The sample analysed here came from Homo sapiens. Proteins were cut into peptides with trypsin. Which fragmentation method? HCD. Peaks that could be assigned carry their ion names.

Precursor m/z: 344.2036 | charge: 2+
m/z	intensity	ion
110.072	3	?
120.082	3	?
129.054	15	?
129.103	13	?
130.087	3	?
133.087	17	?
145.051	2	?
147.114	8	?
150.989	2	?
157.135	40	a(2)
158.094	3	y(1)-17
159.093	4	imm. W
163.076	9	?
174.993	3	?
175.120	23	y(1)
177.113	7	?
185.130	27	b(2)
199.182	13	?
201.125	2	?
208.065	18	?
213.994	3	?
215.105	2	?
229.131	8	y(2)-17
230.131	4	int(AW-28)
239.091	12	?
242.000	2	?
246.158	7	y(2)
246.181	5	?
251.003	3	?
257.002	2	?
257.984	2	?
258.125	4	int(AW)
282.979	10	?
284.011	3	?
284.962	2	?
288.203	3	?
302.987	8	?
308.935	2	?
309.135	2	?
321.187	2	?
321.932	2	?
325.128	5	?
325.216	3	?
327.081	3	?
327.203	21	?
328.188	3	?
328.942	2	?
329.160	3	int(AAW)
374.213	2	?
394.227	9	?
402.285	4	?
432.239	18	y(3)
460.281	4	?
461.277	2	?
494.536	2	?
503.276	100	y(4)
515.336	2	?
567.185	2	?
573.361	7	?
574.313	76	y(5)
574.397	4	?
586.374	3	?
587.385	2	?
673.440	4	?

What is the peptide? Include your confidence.
LAAWAR
Confidence: secure